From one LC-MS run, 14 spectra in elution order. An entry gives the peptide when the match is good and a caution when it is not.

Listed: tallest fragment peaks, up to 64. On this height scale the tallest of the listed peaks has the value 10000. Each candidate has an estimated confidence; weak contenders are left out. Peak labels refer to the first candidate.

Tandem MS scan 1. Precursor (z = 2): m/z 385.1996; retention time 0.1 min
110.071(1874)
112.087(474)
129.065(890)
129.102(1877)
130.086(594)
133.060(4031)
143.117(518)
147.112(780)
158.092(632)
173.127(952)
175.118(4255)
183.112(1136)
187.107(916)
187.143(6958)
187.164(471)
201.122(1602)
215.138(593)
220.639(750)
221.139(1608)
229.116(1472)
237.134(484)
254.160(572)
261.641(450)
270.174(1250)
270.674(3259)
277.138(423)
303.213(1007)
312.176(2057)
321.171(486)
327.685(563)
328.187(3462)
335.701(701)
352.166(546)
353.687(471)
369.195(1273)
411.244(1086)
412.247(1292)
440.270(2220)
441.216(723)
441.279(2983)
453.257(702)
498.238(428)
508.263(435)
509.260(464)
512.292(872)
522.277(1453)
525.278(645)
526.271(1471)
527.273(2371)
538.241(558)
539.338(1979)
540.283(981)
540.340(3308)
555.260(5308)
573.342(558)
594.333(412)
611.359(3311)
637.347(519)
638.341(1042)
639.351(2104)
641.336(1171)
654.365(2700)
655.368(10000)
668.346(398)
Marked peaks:
175.118	y1
312.176	y2
369.195	y3
498.238	y4
555.260	y5
668.346	y6
215.138	b2
158.092	y1-17
352.166	y3-17
187.143	a2
110.071	imm(H)
112.087	imm(R-17)
Candidate peptides:
1) TLGEGHR	0.95

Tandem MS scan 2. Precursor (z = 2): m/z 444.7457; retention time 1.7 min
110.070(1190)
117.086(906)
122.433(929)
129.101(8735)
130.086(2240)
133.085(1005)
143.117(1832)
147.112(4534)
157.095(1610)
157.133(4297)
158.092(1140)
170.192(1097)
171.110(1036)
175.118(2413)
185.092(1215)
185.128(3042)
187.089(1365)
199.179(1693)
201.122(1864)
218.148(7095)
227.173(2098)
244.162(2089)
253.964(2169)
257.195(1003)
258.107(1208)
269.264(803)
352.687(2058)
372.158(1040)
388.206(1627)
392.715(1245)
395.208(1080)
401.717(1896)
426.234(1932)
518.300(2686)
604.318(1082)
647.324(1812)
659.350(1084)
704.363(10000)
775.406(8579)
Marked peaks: no assignments
Candidate peptides: no peptide assigned

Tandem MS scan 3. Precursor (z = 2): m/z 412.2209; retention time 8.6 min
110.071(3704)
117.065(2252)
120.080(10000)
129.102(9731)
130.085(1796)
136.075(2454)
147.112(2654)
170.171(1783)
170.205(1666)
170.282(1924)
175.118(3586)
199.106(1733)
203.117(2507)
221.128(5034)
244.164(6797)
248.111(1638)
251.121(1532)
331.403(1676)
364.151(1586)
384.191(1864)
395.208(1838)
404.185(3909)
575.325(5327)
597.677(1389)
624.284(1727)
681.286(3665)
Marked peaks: no assignments
Candidate peptides: no reliable match

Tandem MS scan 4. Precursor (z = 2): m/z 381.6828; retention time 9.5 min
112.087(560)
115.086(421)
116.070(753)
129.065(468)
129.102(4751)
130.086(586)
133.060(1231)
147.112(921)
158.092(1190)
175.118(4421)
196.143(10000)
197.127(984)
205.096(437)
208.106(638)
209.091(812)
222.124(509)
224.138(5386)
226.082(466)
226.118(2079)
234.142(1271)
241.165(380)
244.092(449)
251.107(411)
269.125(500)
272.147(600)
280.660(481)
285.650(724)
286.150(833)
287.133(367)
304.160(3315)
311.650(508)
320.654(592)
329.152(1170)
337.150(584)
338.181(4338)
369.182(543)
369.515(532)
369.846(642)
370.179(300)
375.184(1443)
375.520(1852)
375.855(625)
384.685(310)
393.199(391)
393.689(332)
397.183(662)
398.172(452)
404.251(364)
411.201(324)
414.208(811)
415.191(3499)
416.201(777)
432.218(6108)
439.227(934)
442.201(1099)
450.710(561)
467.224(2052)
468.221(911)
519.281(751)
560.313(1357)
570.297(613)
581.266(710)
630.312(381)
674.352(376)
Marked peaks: no assignments
Candidate peptides: not identified

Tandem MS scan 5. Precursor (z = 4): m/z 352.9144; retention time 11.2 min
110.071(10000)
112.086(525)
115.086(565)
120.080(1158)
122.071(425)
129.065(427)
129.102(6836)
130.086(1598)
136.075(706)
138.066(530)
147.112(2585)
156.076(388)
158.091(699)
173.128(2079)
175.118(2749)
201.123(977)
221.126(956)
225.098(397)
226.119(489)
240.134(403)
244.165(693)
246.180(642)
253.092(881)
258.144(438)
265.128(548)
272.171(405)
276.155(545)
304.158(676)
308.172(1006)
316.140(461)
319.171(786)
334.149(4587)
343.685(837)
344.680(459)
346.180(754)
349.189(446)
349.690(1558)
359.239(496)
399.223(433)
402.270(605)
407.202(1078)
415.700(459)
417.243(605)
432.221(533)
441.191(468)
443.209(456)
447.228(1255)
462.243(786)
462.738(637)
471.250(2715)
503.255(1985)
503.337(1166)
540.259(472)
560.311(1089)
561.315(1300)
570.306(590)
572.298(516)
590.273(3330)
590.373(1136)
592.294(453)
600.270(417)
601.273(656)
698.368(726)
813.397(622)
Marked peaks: no assignments
Candidate peptides: unknown

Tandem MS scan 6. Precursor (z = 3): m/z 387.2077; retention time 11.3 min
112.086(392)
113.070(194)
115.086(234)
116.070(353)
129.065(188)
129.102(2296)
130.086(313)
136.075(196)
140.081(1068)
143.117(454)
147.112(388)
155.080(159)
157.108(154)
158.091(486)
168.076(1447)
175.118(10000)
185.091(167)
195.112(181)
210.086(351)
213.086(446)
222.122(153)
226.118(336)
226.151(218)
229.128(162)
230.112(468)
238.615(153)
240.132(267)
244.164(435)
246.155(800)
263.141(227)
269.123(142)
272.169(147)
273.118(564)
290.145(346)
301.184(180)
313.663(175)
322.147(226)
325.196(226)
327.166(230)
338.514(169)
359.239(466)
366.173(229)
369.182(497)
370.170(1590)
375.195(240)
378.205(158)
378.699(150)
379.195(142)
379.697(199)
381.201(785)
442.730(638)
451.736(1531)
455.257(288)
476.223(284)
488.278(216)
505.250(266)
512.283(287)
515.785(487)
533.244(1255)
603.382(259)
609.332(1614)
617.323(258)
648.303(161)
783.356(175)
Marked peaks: no assignments
Candidate peptides: no peptide assigned

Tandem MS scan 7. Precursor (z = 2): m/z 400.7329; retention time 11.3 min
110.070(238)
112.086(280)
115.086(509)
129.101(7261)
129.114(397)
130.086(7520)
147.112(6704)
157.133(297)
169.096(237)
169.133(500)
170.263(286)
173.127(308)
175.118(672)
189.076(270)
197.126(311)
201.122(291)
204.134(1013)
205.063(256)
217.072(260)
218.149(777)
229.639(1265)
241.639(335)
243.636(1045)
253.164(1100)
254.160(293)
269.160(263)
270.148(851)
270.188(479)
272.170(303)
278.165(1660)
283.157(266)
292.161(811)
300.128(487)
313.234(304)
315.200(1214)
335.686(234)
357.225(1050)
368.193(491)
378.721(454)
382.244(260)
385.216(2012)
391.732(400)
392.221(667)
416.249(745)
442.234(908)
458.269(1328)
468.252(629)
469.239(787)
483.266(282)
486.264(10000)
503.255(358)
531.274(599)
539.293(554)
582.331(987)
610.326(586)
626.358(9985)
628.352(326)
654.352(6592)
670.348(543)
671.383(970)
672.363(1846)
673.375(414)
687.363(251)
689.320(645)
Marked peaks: no assignments
Candidate peptides: unassigned

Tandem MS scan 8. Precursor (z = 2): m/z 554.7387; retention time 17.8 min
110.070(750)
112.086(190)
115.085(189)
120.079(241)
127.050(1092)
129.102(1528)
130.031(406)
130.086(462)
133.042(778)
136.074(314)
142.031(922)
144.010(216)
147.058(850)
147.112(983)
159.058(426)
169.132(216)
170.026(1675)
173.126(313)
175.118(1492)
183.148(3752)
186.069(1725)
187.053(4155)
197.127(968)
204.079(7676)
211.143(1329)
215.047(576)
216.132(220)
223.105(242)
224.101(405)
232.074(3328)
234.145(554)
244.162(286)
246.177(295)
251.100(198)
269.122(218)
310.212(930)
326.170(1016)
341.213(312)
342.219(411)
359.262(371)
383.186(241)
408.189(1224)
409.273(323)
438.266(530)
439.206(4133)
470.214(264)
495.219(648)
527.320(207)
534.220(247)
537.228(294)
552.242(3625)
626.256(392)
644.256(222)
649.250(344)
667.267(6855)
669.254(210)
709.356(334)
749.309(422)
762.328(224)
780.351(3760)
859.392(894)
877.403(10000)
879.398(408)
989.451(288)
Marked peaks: no assignments
Candidate peptides: unassigned

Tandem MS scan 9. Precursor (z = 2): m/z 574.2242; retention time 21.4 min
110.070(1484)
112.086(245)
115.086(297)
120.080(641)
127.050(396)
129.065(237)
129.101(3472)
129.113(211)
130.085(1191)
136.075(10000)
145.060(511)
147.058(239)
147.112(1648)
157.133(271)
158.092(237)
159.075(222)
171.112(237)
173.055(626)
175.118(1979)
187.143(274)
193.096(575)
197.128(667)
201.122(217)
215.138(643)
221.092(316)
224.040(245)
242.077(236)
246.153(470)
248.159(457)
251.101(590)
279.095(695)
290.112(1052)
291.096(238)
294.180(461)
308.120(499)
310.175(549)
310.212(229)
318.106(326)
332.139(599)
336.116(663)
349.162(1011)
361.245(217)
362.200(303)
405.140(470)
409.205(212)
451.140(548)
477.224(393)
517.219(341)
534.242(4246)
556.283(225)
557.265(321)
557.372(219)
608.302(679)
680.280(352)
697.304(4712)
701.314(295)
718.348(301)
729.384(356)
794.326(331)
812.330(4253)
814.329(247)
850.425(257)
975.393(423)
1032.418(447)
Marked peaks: no assignments
Candidate peptides: unidentified

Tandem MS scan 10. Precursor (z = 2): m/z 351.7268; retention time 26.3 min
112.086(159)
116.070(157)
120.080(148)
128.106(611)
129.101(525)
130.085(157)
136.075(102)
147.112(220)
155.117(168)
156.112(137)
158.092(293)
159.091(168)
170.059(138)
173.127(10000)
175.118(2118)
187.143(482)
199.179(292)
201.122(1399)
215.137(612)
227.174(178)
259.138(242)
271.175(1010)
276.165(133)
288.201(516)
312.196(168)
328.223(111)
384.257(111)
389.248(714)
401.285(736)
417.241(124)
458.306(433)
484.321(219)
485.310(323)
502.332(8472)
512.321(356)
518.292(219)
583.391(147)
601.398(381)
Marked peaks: no assignments
Candidate peptides: no peptide assigned

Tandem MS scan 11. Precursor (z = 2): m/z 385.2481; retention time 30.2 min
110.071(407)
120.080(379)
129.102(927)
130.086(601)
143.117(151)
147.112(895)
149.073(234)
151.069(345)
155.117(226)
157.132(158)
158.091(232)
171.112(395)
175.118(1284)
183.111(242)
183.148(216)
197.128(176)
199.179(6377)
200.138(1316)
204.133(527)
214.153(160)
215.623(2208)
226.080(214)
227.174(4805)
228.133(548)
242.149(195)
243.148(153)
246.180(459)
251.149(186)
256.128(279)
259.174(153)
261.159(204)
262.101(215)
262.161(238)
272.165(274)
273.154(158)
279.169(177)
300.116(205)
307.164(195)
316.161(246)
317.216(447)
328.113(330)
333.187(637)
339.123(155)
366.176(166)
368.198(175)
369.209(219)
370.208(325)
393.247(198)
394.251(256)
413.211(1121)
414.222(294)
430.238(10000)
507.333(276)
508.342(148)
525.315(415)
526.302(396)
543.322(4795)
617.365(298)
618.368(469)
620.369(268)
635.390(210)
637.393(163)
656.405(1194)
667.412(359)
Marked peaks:
175.118	y1
333.187	y3
430.238	y4
215.623	y4^2+
543.322	y5
272.165	y5^2+
656.405	y6
227.174	b2
158.091	y1-17
316.161	y3-17
413.211	y4-17
525.315	y5-18
199.179	a2
256.128	internal PGT
369.209	internal LPGT
Candidate peptides:
1) LLLPGTR	0.85

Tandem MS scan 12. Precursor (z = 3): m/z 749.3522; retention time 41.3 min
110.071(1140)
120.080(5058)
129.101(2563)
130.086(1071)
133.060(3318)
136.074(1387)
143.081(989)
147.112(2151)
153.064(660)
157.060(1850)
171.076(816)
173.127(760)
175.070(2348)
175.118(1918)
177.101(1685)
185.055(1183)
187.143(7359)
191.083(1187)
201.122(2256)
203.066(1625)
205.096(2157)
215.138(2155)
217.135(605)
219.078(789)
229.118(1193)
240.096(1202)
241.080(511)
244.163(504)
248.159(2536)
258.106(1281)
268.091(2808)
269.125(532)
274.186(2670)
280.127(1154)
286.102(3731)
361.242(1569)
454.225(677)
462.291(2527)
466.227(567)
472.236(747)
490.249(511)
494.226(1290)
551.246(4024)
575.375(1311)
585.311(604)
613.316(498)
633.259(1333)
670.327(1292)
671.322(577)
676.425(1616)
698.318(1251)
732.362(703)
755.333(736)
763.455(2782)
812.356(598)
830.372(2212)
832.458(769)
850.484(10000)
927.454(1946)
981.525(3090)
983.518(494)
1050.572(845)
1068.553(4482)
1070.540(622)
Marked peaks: no assignments
Candidate peptides: no reliable match

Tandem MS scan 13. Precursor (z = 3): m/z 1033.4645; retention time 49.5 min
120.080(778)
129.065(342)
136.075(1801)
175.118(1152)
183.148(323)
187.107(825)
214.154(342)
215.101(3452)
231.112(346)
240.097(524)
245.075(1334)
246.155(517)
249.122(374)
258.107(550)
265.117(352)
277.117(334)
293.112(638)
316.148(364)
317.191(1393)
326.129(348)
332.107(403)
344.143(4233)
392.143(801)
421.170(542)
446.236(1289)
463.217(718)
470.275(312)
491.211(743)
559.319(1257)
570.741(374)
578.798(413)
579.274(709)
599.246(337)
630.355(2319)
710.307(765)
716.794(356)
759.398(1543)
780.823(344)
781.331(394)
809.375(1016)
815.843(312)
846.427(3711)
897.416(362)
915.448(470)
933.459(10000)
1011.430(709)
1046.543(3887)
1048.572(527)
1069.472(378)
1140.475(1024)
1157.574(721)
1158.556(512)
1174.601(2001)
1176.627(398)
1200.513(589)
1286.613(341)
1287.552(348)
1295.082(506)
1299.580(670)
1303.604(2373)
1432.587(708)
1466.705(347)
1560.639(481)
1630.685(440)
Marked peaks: no assignments
Candidate peptides: no peptide assigned

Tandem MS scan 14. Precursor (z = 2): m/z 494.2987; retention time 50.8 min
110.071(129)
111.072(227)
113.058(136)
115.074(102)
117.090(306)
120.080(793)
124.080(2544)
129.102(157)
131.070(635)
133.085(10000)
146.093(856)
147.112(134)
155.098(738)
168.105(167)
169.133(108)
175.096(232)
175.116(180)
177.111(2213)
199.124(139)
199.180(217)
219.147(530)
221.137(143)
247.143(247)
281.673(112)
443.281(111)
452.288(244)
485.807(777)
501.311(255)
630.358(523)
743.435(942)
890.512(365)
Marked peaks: no assignments
Candidate peptides: no confident match

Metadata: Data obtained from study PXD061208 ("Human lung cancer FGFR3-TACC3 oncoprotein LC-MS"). The biological material was derived from Homo sapiens. Sample conditions: strain: A549; material: cell lysate immunoprecipitate; extract: anti-FLAG immunoprecipitation. The proteins underwent trypsin digestion. The spectra come from Orbitrap Exploris 480, and fragmentation was by HCD.